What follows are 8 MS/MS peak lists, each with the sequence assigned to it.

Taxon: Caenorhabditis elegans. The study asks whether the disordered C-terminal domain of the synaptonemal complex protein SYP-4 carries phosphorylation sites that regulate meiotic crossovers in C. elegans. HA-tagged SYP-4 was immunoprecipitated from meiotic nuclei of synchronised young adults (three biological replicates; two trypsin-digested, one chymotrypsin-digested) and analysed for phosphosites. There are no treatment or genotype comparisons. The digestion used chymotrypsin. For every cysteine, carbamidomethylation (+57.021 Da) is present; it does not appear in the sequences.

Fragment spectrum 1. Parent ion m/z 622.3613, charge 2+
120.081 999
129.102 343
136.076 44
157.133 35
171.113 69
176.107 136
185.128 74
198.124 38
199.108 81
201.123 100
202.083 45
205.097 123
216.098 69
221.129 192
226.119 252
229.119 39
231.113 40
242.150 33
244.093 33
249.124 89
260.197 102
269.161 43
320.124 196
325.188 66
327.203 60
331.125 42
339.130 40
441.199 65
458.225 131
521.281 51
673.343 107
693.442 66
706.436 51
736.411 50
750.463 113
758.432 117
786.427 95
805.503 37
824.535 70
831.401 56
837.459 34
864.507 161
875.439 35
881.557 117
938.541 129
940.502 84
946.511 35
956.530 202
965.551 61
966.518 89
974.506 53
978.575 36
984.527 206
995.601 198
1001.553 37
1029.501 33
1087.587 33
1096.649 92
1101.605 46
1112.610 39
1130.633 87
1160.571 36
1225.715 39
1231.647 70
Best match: FTNGPRLPTKL - firm
Interpreted peaks:
120.081 999 imm(F)
129.102 343 ?
136.076 44 ?
157.133 35 ?
171.113 69 ?
176.107 136 ?
185.128 74 ?
198.124 38 ?
199.108 81 ?
201.123 100 ?
202.083 45 ?
205.097 123 ?
216.098 69 ?
221.129 192 a2
226.119 252 ?
229.119 39 ?
231.113 40 b2-H2O
242.150 33 ?
244.093 33 ?
249.124 89 b2
260.197 102 y2
269.161 43 ?
320.124 196 ?
325.188 66 ?
327.203 60 int(PTK)
331.125 42 ?
339.130 40 ?
441.199 65 ?
458.225 131 ?
521.281 51 ?
673.343 107 b6
693.442 66 int(PRLPTK)
706.436 51 ?
736.411 50 ?
750.463 113 ?
758.432 117 a7
786.427 95 b7
805.503 37 ?
824.535 70 y7
831.401 56 ?
837.459 34 ?
864.507 161 ?
875.439 35 ?
881.557 117 y8
938.541 129 ?
940.502 84 ?
946.511 35 ?
956.530 202 a9
965.551 61 ?
966.518 89 b9-H2O
974.506 53 ?
978.575 36 y9-NH3
984.527 206 b9
995.601 198 y9
1001.553 37 ?
1029.501 33 ?
1087.587 33 ?
1096.649 92 y10
1101.605 46 ?
1112.610 39 ?
1130.633 87 ?
1160.571 36 ?
1225.715 39 ?
1231.647 70 ?

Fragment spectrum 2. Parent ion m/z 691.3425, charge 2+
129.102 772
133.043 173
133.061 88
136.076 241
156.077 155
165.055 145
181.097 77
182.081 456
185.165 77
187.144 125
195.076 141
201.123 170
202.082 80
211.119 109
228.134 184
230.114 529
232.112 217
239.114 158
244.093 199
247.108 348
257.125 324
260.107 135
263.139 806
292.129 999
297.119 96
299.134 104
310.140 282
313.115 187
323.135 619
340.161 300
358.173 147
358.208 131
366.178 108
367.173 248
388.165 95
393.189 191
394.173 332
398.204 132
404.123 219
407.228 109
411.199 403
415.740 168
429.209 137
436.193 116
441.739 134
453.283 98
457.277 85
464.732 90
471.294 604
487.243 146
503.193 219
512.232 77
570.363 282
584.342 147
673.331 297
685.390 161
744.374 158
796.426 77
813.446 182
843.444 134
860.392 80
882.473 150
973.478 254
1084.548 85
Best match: TQKIVDQCVQY - firm
Interpreted peaks:
129.102 772 ?
133.043 173 imm(C(cam))
133.061 88 ?
136.076 241 imm(Y)
156.077 155 ?
165.055 145 ?
181.097 77 ?
182.081 456 y1
185.165 77 ?
187.144 125 ?
195.076 141 ?
201.123 170 ?
202.082 80 ?
211.119 109 ?
228.134 184 ?
230.114 529 b2
232.112 217 ?
239.114 158 ?
244.093 199 ?
247.108 348 ?
257.125 324 ?
260.107 135 ?
263.139 806 ?
292.129 999 y2-H2O
297.119 96 ?
299.134 104 ?
310.140 282 y2
313.115 187 ?
323.135 619 ?
340.161 300 ?
358.173 147 ?
358.208 131 b3
366.178 108 ?
367.173 248 ?
388.165 95 int(QCV)
393.189 191 ?
394.173 332 ?
398.204 132 ?
404.123 219 int(DQC)
407.228 109 b7^2
411.199 403 ?
415.740 168 ?
429.209 137 ?
436.193 116 ?
441.739 134 ?
453.283 98 b4-H2O
457.277 85 ?
464.732 90 ?
471.294 604 b4
487.243 146 b8^2
503.193 219 int(VDQC)
512.232 77 ?
570.363 282 b5
584.342 147 ?
673.331 297 ?
685.390 161 b6
744.374 158 ?
796.426 77 b7-NH3
813.446 182 b7
843.444 134 ?
860.392 80 ?
882.473 150 ?
973.478 254 b8
1084.548 85 ?

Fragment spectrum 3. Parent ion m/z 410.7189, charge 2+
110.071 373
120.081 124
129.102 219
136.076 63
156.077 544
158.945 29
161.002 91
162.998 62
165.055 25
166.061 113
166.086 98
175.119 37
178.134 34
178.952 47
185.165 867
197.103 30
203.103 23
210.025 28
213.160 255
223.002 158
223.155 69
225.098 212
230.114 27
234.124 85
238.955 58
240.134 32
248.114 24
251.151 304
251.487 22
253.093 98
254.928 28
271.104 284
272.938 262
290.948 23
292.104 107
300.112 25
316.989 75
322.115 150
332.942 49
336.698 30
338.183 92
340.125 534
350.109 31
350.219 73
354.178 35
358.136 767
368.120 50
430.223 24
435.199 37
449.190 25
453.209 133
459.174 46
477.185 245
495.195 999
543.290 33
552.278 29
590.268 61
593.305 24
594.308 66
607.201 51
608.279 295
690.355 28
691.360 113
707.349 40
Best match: LVIHSDH - firm
Interpreted peaks:
110.071 373 imm(H)
120.081 124 ?
129.102 219 ?
136.076 63 ?
156.077 544 y1
158.945 29 ?
161.002 91 ?
162.998 62 ?
165.055 25 ?
166.061 113 ?
166.086 98 ?
175.119 37 ?
178.134 34 ?
178.952 47 ?
185.165 867 a2
197.103 30 int(HS-CO)
203.103 23 ?
210.025 28 ?
213.160 255 b2
223.002 158 ?
223.155 69 int(IH-CO)
225.098 212 int(HS)
230.114 27 ?
234.124 85 ?
238.955 58 ?
240.134 32 ?
248.114 24 ?
251.151 304 int(IH)
251.487 22 ?
253.093 98 y2-H2O
254.928 28 ?
271.104 284 y2
272.938 262 ?
290.948 23 ?
292.104 107 ?
300.112 25 ?
316.989 75 ?
322.115 150 ?
332.942 49 ?
336.698 30 ?
338.183 92 int(IHS)
340.125 534 y3-H2O
350.109 31 ?
350.219 73 int(VIH)
354.178 35 y6^2
358.136 767 y3
368.120 50 ?
430.223 24 ?
435.199 37 ?
449.190 25 ?
453.209 133 int(IHSD)
459.174 46 ?
477.185 245 y4-H2O
495.195 999 y4
543.290 33 ?
552.278 29 ?
590.268 61 y5-H2O
593.305 24 ?
594.308 66 ?
607.201 51 ?
608.279 295 y5
690.355 28 ?
691.360 113 ?
707.349 40 y6

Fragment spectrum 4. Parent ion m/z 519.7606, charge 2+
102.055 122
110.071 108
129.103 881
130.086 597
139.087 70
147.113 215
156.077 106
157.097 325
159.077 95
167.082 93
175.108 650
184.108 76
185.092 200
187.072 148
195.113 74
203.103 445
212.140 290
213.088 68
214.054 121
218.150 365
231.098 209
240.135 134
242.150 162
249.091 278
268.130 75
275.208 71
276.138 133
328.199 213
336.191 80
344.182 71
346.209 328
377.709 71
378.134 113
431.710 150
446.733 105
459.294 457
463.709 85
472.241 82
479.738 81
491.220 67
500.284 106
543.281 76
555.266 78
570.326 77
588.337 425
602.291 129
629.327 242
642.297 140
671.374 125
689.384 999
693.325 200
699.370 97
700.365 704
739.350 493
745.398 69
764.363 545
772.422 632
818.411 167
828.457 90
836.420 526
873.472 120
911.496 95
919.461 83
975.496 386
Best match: TTM[Oxidation]TEIQAK - firm
Interpreted peaks:
102.055 122 imm(E)
110.071 108 ?
129.103 881 y1-H2O
130.086 597 y1-NH3
139.087 70 ?
147.113 215 y1
156.077 106 ?
157.097 325 ?
159.077 95 ?
167.082 93 ?
175.108 650 a2
184.108 76 ?
185.092 200 b2-H2O
187.072 148 ?
195.113 74 ?
203.103 445 b2
212.140 290 ?
213.088 68 int(TE-H2O)
214.054 121 ?
218.150 365 y2
231.098 209 int(TE)
240.135 134 ?
242.150 162 int(IQ)
249.091 278 int(TM[Oxidation])
268.130 75 ?
275.208 71 ?
276.138 133 ?
328.199 213 y3-H2O
336.191 80 y6-H2O^2
344.182 71 int(TEI)
346.209 328 y3
377.709 71 ?
378.134 113 int(M[Oxidation]TE)
431.710 150 ?
446.733 105 ?
459.294 457 y4
463.709 85 ?
472.241 82 int(TEIQ)
479.738 81 ?
491.220 67 int(M[Oxidation]TEI)
500.284 106 ?
543.281 76 ?
555.266 78 ?
570.326 77 y5-H2O
588.337 425 y5
602.291 129 ?
629.327 242 ?
642.297 140 ?
671.374 125 y6-H2O
689.384 999 y6
693.325 200 ?
699.370 97 ?
700.365 704 ?
739.350 493 ?
745.398 69 ?
764.363 545 ?
772.422 632 y7-CH4SO
818.411 167 y7-H2O
828.457 90 ?
836.420 526 y7
873.472 120 y8-CH4SO
911.496 95 ?
919.461 83 y8-H2O
975.496 386 ?

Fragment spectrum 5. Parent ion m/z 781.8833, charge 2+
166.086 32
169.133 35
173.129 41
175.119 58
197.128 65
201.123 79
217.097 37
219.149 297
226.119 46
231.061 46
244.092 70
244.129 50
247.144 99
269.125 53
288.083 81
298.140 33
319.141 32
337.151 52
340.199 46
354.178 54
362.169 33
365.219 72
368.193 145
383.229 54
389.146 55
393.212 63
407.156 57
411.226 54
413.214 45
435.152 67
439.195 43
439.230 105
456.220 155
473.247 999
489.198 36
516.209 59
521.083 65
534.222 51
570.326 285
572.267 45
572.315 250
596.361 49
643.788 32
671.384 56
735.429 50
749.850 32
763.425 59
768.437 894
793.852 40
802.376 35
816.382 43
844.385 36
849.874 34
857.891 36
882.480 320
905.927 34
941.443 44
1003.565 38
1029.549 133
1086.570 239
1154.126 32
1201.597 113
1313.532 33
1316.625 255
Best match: FVDDGFNPVVPSNR - firm
Interpreted peaks:
166.086 32 ?
169.133 35 int(PV-CO)
173.129 41 ?
175.119 58 y1
197.128 65 int(PV)
201.123 79 ?
217.097 37 ?
219.149 297 a2
226.119 46 ?
231.061 46 int(DD)
244.092 70 ?
244.129 50 ?
247.144 99 b2
269.125 53 ?
288.083 81 int(DDG)
298.140 33 ?
319.141 32 int(GFN)
337.151 52 ?
340.199 46 ?
354.178 54 ?
362.169 33 b3
365.219 72 ?
368.193 145 ?
383.229 54 int(VVPS)
389.146 55 ?
393.212 63 ?
407.156 57 ?
411.226 54 ?
413.214 45 ?
435.152 67 int(DDGF)
439.195 43 ?
439.230 105 ?
456.220 155 y4-NH3
473.247 999 y4
489.198 36 ?
516.209 59 b5-H2O
521.083 65 ?
534.222 51 b5
570.326 285 ?
572.267 45 ?
572.315 250 y5
596.361 49 ?
643.788 32 ?
671.384 56 y6
735.429 50 ?
749.850 32 ?
763.425 59 ?
768.437 894 y7
793.852 40 ?
802.376 35 ?
816.382 43 ?
844.385 36 ?
849.874 34 ?
857.891 36 ?
882.480 320 y8
905.927 34 ?
941.443 44 ?
1003.565 38 ?
1029.549 133 y9
1086.570 239 y10
1154.126 32 ?
1201.597 113 y11
1313.532 33 ?
1316.625 255 y12

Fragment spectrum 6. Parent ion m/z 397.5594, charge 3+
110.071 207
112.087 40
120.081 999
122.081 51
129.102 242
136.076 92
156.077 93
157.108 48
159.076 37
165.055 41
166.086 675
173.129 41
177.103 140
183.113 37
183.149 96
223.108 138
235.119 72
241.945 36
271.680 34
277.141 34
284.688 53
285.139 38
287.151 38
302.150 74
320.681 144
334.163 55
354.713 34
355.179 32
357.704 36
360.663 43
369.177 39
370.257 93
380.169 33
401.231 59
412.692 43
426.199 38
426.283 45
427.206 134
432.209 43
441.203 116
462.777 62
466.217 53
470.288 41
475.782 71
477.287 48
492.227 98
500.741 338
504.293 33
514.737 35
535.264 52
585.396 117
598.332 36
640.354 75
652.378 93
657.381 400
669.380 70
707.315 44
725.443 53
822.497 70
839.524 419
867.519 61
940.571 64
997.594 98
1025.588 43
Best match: RKTRDPITGF - firm
Interpreted peaks:
110.071 207 ?
112.087 40 imm(R-NH3)
120.081 999 imm(F)
122.081 51 ?
129.102 242 ?
136.076 92 ?
156.077 93 ?
157.108 48 ?
159.076 37 ?
165.055 41 ?
166.086 675 y1
173.129 41 ?
177.103 140 ?
183.113 37 ?
183.149 96 ?
223.108 138 y2
235.119 72 ?
241.945 36 ?
271.680 34 b4^2
277.141 34 ?
284.688 53 ?
285.139 38 ?
287.151 38 ?
302.150 74 ?
320.681 144 b5-NH3^2
334.163 55 ?
354.713 34 ?
355.179 32 ?
357.704 36 ?
360.663 43 ?
369.177 39 ?
370.257 93 ?
380.169 33 ?
401.231 59 ?
412.692 43 ?
426.199 38 ?
426.283 45 ?
427.206 134 ?
432.209 43 ?
441.203 116 ?
462.777 62 ?
466.217 53 ?
470.288 41 ?
475.782 71 b8-H2O^2
477.287 48 ?
492.227 98 ?
500.741 338 ?
504.293 33 b9-H2O^2
514.737 35 ?
535.264 52 ?
585.396 117 ?
598.332 36 ?
640.354 75 b5-NH3
652.378 93 ?
657.381 400 b5
669.380 70 ?
707.315 44 ?
725.443 53 ?
822.497 70 ?
839.524 419 a7
867.519 61 b7
940.571 64 ?
997.594 98 a9
1025.588 43 b9

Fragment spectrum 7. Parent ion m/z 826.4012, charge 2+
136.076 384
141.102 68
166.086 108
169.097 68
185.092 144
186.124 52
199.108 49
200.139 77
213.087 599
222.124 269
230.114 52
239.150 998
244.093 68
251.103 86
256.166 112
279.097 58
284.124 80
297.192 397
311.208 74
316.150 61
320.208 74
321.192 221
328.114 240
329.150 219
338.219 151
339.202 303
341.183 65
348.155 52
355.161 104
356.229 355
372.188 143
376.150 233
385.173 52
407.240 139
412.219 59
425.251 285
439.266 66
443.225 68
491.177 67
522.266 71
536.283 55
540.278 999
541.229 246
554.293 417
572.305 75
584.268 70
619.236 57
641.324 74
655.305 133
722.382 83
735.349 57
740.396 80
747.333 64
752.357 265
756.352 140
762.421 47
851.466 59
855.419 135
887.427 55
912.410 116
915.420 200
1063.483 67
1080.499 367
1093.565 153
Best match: QKVTDPAKQDPDYF - good
Interpreted peaks:
136.076 384 imm(Y)
141.102 68 ?
166.086 108 y1
169.097 68 ?
185.092 144 ?
186.124 52 ?
199.108 49 ?
200.139 77 ?
213.087 599 ?
222.124 269 ?
230.114 52 ?
239.150 998 b2-H2O
244.093 68 ?
251.103 86 ?
256.166 112 ?
279.097 58 ?
284.124 80 int(DPA)
297.192 397 int(PAK)
311.208 74 ?
316.150 61 int(VTD)
320.208 74 ?
321.192 221 ?
328.114 240 int(DPD)
329.150 219 y2
338.219 151 b3-H2O
339.202 303 b3-NH3
341.183 65 ?
348.155 52 ?
355.161 104 ?
356.229 355 b3
372.188 143 int(KQD)
376.150 233 int(PDY)
385.173 52 int(TDPA)
407.240 139 ?
412.219 59 int(DPAK)
425.251 285 int(PAKQ)
439.266 66 b4-H2O
443.225 68 int(AKQD)
491.177 67 int(DPDY)
522.266 71 ?
536.283 55 ?
540.278 999 int(PAKQD)
541.229 246 y4
554.293 417 b5-H2O
572.305 75 b5
584.268 70 ?
619.236 57 ?
641.324 74 ?
655.305 133 ?
722.382 83 b7-H2O
735.349 57 b13-NH3^2
740.396 80 b7
747.333 64 ?
752.357 265 ?
756.352 140 ?
762.421 47 ?
851.466 59 b8-NH3
855.419 135 ?
887.427 55 ?
912.410 116 y7
915.420 200 ?
1063.483 67 y9-NH3
1080.499 367 y9
1093.565 153 b10-H2O

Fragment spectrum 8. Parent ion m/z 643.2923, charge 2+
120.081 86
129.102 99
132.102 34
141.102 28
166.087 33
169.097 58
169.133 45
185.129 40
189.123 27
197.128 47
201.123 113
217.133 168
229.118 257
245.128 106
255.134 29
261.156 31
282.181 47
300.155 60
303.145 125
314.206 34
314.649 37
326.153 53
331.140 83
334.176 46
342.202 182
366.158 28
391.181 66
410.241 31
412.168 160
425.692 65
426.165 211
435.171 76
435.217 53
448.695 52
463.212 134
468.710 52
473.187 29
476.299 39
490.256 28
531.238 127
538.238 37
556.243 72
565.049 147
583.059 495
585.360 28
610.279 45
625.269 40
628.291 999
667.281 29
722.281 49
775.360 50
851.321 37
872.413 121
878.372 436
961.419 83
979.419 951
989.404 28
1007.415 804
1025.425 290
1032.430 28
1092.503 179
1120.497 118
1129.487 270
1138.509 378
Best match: GVPVFEPNEIF plus a calcium ion in place of two protons (+37.947 Da), site not determined - good
Interpreted peaks:
120.081 86 imm(F)
129.102 99 a2
132.102 34 ?
141.102 28 ?
166.087 33 y1
169.097 58 ?
169.133 45 ?
185.129 40 ?
189.123 27 ?
197.128 47 ?
201.123 113 ?
217.133 168 ?
229.118 257 ?
245.128 106 ?
255.134 29 ?
261.156 31 ?
282.181 47 ?
300.155 60 ?
303.145 125 ?
314.206 34 ?
314.649 37 ?
326.153 53 ?
331.140 83 ?
334.176 46 ?
342.202 182 ?
366.158 28 ?
391.181 66 ?
410.241 31 ?
412.168 160 ?
425.692 65 ?
426.165 211 ?
435.171 76 ?
435.217 53 ?
448.695 52 ?
463.212 134 ?
468.710 52 ?
473.187 29 ?
476.299 39 ?
490.256 28 ?
531.238 127 ?
538.238 37 ?
556.243 72 ?
565.049 147 ?
583.059 495 ?
585.360 28 ?
610.279 45 ?
625.269 40 ?
628.291 999 ?
667.281 29 b6
722.281 49 int(PVFE[Cation:Ca]PN)
775.360 50 ?
851.321 37 ?
872.413 121 ?
878.372 436 b8
961.419 83 ?
979.419 951 a9
989.404 28 b9-H2O
1007.415 804 b9
1025.425 290 ?
1032.430 28 y8
1092.503 179 a10
1120.497 118 b10
1129.487 270 y9
1138.509 378 ?